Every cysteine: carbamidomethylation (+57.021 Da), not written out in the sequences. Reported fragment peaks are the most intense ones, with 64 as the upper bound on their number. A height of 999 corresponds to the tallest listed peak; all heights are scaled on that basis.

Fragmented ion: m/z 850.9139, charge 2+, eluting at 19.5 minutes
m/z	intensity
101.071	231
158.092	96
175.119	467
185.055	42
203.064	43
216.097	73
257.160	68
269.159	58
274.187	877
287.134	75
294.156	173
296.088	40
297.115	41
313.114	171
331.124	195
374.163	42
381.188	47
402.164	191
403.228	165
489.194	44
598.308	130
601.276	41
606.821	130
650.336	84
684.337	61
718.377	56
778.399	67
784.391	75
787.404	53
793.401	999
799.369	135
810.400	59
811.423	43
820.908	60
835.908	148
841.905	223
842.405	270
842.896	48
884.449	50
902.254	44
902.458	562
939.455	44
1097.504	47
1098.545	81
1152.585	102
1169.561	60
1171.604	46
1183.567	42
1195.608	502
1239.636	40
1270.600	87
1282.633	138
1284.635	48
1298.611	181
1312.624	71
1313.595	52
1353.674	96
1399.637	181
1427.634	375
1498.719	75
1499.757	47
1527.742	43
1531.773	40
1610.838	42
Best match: DSQASPGRPSSVEEVR [very high]
Molecular formula: C68H113N23O28
Monoisotopic mass: 1699.8125 Da
Error: +0.4 ppm
Matched intensity: 81%
Bonds covered: 11 of 15
Order taken from the database: P6-R8, P9-S10, S11-V12
Peak annotations:
101.071	231	immonium Q
158.092	96	y1-NH3
175.119	467	y1
185.055	42	b2-H2O
203.064	43	b2
216.097	73	internal-SQ
257.160	68	y2-NH3
269.159	58	unassigned
274.187	877	y2
287.134	75	internal-SQA
294.156	173	unassigned
296.088	40	unassigned
297.115	41	unassigned
313.114	171	b3-H2O
331.124	195	b3
374.163	42	unassigned
381.188	47	unassigned
402.164	191	b4
403.228	165	y3
489.194	44	b5
598.308	130	y11-NH3++
601.276	41	unassigned
606.821	130	y11++
650.336	84	y12++
684.337	61	unassigned
718.377	56	y6
778.399	67	unassigned
784.391	75	y15-H2O++
787.404	53	y7-H2O
793.401	999	y15++
799.369	135	b8
810.400	59	unassigned
811.423	43	unassigned
820.908	60	unassigned
835.908	148	unassigned
841.905	223	p-H2O++
842.405	270	p-NH3++
842.896	48	unassigned
884.449	50	y8-H2O
902.254	44	unassigned
902.458	562	y8
939.455	44	unassigned
1097.504	47	unassigned
1098.545	81	y10-NH3
1152.585	102	unassigned
1169.561	60	b12
1171.604	46	unassigned
1183.567	42	unassigned
1195.608	502	y11-NH3
1239.636	40	unassigned
1270.600	87	a13
1282.633	138	y12-NH3
1284.635	48	unassigned
1298.611	181	b13
1312.624	71	unassigned
1313.595	52	unassigned
1353.674	96	y13-NH3
1399.637	181	a14
1427.634	375	b14
1498.719	75	unassigned
1499.757	47	unassigned
1527.742	43	unassigned
1531.773	40	unassigned
1610.838	42	unassigned

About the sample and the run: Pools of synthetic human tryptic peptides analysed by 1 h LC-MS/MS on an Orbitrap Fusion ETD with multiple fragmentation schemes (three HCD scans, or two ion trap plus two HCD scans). Recorded for this sample: run type: standard. Tandem mass spectra were obtained by HCD. No biological sample was used; the peptides were synthesised.